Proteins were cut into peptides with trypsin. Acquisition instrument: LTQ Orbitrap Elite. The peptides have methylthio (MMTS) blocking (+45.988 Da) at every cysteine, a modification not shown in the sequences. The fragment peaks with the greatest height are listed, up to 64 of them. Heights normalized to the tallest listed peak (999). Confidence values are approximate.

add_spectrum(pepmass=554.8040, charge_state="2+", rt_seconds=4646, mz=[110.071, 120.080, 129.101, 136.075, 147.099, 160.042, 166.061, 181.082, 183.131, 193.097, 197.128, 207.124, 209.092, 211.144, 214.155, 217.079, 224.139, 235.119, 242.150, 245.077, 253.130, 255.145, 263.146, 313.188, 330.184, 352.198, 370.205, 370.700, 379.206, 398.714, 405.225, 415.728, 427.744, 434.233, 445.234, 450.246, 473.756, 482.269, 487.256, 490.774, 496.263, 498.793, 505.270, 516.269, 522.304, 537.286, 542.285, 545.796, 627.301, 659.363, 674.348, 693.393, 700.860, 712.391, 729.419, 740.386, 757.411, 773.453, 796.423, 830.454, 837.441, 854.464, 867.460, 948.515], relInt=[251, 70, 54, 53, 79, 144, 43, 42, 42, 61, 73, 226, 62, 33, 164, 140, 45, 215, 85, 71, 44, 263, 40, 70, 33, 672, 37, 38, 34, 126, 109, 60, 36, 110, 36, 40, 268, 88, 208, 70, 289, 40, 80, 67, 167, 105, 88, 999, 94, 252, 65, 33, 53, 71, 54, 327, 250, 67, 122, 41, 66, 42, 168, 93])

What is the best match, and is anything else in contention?
QLAHHGLPHV
Estimated confidence: 0.99

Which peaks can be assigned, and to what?
255.145: y2, 352.198: y3, 522.304: y5, 659.363: y6, 330.184: y6^2+, 796.423: y7, 398.714: y7^2+, 867.460: y8, 434.233: y8^2+, 490.774: y9^2+, 242.150: b2, 313.188: b3, 450.246: b4, 757.411: b7, 379.206: b7^2+, 854.464: b8, 496.263: b9^2+, 224.139: b2-H2O, 627.301: b6-NH3, 740.386: b7-NH3, 370.205: b7-H2O^2+, 370.700: b7-NH3^2+, 837.441: b8-NH3, 487.256: b9-H2O^2+, 214.155: a2, 729.419: a7, 545.796: precursor-H2O^2+, 207.124: int PH-CO, 211.144: int LP, 235.119: int PH, 405.225: int HGLP, 445.234: int HHGL, 110.071: imm(H)